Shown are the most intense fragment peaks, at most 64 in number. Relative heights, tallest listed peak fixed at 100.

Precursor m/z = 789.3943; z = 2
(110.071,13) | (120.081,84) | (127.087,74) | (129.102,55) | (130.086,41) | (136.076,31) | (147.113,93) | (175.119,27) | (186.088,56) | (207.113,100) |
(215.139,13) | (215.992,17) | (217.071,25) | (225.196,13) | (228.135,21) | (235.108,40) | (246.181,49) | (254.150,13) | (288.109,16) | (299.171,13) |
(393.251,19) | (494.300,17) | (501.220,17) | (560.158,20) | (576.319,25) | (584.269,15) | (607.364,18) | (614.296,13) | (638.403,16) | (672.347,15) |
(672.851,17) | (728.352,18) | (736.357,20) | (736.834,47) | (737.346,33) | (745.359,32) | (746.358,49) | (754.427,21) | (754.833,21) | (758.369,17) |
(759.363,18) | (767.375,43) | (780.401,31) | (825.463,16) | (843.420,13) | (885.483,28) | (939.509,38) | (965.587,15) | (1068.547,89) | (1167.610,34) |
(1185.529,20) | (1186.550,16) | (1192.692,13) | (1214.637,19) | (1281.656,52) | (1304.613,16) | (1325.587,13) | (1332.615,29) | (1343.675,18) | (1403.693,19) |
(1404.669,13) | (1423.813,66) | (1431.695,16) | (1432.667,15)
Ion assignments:
120.08 → immonium F
129.10 → y1-H2O
130.09 → y1-NH3
147.11 → y1
207.11 → a2
235.11 → b2
246.18 → y2
299.17 → internal-QGI
393.25 → y3
494.30 → y4
672.35 → y12^2+
672.85 → y12^2+ isotope
780.40 → precursor-H2O^2+
1185.53 → b11
1214.64 → y11
1304.61 → a12
1332.62 → b12
1343.68 → y12
1431.70 → b13
Possible identities:
* SFEDTIAQGITFVK + a sodium ion in place of a proton (+21.982 Da) (site open) (low, 40%)
* none of these (low, 60%)
Neutral mass: 1576.774 Da

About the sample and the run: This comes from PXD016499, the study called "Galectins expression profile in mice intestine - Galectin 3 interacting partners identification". The analysed material came from Mus musculus. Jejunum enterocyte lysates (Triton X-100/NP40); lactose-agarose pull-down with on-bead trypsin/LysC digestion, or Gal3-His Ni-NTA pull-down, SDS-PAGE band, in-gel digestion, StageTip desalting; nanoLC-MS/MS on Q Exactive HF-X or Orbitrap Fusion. Sample details: strain: C57BL/6; material: jejunum enterocytes. Proteolytic enzyme: trypsin. The fragments were produced by HCD.